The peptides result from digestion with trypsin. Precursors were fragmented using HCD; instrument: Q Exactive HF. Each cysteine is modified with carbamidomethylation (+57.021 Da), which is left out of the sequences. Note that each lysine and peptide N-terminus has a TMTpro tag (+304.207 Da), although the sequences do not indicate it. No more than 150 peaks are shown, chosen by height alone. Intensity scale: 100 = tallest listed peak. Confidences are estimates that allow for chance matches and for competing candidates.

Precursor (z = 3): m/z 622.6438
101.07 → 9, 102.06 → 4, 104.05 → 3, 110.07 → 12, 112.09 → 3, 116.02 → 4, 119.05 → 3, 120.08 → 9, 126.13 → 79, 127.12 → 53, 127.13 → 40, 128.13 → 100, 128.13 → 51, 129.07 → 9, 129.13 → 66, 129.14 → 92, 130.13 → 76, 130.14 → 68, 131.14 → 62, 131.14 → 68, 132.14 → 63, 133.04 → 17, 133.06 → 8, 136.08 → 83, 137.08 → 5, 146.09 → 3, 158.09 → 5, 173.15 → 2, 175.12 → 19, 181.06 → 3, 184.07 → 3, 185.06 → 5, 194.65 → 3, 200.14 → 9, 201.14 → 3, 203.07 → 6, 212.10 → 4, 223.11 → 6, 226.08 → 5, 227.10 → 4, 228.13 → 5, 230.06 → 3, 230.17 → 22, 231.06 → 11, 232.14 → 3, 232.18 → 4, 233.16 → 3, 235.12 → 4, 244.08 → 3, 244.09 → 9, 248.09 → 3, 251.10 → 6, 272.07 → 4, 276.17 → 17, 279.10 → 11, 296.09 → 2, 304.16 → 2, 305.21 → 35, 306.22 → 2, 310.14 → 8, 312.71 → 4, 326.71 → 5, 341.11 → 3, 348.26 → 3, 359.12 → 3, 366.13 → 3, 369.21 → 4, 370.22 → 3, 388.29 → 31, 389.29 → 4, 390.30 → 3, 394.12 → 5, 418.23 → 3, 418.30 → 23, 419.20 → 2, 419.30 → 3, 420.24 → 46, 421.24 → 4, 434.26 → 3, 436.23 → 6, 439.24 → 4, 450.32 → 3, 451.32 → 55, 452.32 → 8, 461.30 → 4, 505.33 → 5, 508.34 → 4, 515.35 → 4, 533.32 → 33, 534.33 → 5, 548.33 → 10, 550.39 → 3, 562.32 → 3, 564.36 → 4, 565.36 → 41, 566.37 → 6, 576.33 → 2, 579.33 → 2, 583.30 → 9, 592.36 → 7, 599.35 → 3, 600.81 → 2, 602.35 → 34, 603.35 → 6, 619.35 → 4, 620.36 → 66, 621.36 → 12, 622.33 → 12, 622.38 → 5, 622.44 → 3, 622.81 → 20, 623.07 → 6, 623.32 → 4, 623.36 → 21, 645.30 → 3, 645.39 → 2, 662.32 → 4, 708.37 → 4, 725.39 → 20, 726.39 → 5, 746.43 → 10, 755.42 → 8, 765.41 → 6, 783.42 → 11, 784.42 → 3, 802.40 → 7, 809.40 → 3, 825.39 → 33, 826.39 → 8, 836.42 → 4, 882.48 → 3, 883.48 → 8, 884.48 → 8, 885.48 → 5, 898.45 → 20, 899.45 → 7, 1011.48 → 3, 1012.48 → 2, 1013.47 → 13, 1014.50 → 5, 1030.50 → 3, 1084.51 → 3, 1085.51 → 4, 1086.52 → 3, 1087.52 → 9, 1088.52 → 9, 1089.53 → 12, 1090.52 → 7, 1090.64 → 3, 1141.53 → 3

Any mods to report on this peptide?
No reportable modification.

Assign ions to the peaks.
451.32 (y1); 565.36 (y2); 725.39 (y3); 420.24 (b1); 533.32 (b2); 620.36 (b3); 783.42 (b4); 898.45 (b5); 1013.47 (b6); 1141.53 (b7); 548.33 (y2-17); 708.37 (y3-17); 836.42 (y4-17); 602.35 (b3-18); 765.41 (b4-18); 505.33 (a2); 592.36 (a3); 755.42 (a4); 203.07 (internal-DD-28); 223.11 (internal-SY-28); 231.06 (internal-DD); 244.09 (internal-DQ); 251.10 (internal-SY); 279.10 (internal-YD); 359.12 (internal-DDQ); 366.13 (internal-SYD); 394.12 (internal-YDD); 101.07 (imm Q); 133.04 (imm C(cam)); 136.08 (imm Y); 305.21 (cleaved tag); 126.13 (reporter ion); 127.12 (reporter ion); 127.13 (reporter ion); 128.13 (reporter ion); 128.13 (reporter ion); 129.13 (reporter ion); 129.14 (reporter ion); 130.13 (reporter ion); 130.14 (reporter ion); 131.14 (reporter ion); 131.14 (reporter ion); 132.14 (reporter ion); 137.08 (imm Y iso1); 306.22 (cleaved tag iso1); 421.24 (b1 iso1); 452.32 (y1 iso1); 534.33 (b2 iso1); 566.37 (y2 iso1); 603.35 (b3-18 iso1); 621.36 (b3 iso1); 726.39 (y3 iso1); 784.42 (b4 iso1); 899.45 (b5 iso1)

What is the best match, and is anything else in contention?
DLSYDDQCNK (confident, 99%)
Apparently also in the isolation window: DYPENFR [z=2] - 175.12 (y1); 436.23 (y3); 583.30 (b2); 662.32 (y5); 809.40 (b4); 825.39 (y6)